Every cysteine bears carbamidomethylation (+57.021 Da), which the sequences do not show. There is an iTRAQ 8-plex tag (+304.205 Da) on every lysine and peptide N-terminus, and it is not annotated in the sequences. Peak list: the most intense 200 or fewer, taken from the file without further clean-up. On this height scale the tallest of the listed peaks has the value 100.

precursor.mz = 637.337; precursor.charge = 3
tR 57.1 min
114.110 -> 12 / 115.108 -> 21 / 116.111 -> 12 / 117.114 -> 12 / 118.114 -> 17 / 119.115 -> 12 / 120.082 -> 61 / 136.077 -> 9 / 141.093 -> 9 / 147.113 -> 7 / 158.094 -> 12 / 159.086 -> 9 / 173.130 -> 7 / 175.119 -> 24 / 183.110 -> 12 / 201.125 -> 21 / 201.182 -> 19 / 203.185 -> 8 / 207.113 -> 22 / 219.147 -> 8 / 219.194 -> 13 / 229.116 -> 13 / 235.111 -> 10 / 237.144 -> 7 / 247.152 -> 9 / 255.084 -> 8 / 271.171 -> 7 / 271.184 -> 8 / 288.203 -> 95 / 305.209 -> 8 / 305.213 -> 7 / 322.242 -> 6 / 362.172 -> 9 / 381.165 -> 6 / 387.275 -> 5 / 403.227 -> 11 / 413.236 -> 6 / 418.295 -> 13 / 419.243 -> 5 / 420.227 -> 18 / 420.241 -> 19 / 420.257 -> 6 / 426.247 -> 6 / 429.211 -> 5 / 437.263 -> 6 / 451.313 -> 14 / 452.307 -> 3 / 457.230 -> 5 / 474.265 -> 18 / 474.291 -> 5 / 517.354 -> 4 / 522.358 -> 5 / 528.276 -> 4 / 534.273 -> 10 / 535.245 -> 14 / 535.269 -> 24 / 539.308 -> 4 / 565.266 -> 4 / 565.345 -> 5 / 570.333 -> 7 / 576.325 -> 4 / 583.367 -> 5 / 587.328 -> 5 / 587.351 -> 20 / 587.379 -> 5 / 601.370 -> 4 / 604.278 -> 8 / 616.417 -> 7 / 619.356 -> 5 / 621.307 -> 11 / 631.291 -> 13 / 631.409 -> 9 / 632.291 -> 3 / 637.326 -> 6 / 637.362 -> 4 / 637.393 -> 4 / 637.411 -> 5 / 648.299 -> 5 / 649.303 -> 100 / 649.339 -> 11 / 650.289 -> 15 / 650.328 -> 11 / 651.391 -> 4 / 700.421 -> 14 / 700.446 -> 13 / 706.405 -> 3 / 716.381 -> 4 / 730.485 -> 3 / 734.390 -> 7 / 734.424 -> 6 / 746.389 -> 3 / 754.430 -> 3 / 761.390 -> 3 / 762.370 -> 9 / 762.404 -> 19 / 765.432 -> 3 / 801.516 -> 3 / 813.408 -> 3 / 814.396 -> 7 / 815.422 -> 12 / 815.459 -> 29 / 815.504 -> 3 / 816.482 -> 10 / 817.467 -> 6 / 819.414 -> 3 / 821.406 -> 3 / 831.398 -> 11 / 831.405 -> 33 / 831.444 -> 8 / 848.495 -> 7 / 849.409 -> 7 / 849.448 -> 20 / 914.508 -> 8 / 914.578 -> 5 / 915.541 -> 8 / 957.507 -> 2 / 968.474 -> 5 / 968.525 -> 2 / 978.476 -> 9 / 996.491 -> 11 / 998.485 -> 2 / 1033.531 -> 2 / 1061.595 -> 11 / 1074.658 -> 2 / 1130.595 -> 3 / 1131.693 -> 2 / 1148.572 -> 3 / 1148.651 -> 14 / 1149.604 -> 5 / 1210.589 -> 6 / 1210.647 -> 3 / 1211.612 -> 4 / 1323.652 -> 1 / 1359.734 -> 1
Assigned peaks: 114.110 -> tag reporter, 115.108 -> tag reporter, 116.111 -> tag reporter, 117.114 -> tag reporter, 118.114 -> tag reporter, 119.115 -> tag reporter, 158.094 -> y1-NH3, 173.130 -> internal-IS-CO, 175.119 -> y1, 201.125 -> internal-IS, 229.116 -> internal-DL, 288.203 -> y2, 305.213 -> whole tag, 362.172 -> internal-FVD, 403.227 -> y3, 413.236 -> internal-DLLA, 420.241 -> b1, 474.265 -> y4, 535.269 -> b2, 570.333 -> y5-NH3, 587.351 -> y5, 621.307 -> a3, 631.291 -> b3-H2O, 632.291 -> b3-H2O isotope, 649.303 -> b3, 700.446 -> y6, 762.404 -> b4, 815.459 -> y7, 831.405 -> b5-H2O, 849.409 -> b5, 978.476 -> b6-H2O, 996.491 -> b6, 1061.595 -> y9, 1148.651 -> y10, 1210.589 -> b8, 1323.652 -> b9
Best hit: DDNISFVDLLADLR
Assignment confidence: 99%
PTMs: only the fixed ones
Formula: C77[13C]7H136N21[15N]O28
Calculated monoisotopic mass: 1909.0100 Da
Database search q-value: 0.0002
Measured neutral mass: 1908.989 Da
Order taken from the database: none

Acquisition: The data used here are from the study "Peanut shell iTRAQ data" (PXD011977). The sample is from Arachis hypogaea. The sample: run type: fraction series; material: shell; extract: high-pH reversed-phase peptide fraction; itraq channels: mixed treatment conditions. Digestion of the proteins employed trypsin. MS/MS acquired on TripleTOF 5600.